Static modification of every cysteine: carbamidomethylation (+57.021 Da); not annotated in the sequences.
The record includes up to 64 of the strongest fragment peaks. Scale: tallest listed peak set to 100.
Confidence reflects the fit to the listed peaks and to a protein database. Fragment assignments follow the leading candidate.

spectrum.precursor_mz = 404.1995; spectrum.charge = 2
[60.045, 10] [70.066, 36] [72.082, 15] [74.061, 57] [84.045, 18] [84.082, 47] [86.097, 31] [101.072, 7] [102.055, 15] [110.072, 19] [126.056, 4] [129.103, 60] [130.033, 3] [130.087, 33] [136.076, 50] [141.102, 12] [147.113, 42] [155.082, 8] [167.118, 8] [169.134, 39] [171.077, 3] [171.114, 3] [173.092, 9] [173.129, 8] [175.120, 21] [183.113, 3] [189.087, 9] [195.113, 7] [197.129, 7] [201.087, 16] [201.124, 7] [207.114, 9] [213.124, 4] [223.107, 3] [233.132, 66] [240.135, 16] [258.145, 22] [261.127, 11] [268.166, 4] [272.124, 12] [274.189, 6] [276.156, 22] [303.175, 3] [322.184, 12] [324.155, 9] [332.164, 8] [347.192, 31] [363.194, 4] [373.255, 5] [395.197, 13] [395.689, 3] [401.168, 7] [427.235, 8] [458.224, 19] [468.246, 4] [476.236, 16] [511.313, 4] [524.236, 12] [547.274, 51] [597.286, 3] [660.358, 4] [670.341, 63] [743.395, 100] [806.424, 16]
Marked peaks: y1 (147.113), y2 (276.156), y3 (347.192), y4 (476.236), y5 (547.274), y6 (660.358), b2 (261.127), b3 (332.164), y1-H2O (129.103), y1-NH3 (130.087), y2-H2O (258.145), y4-H2O (458.224), b2-CH4SO (197.129), b3-CH4SO (268.166), b5-CH4SO (468.246), b6-CH4SO (597.286), a2 (233.132), parent-H2O^2+ (395.197), parent-NH3^2+ (395.689), internal-AEA (272.124), internal-AEAE (401.168), E-H2O immonium (84.045), K-NH3 immonium (84.082), L/I immonium (86.097), E immonium (102.055)
Likeliest peptide: M[Oxidation]LAEAEK
Chance of being right: 99%
Modified residues: oxidation on M1; Formula: C33H58N8O13S; Theoretical neutral mass: 806.3844 Da; Precursor mass error: +0.1 ppm; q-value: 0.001; Measured neutral mass: 806.384 Da; Residues the ladder does not order: none

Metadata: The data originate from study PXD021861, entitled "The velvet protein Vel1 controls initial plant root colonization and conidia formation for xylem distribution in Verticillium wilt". Source organism: Verticillium dahliae JR2. Peptides were produced with trypsin as the protease. Instrument: Q Exactive HF. Fragment m/z values are singly charged equivalents where a charge could be assigned, and as recorded otherwise.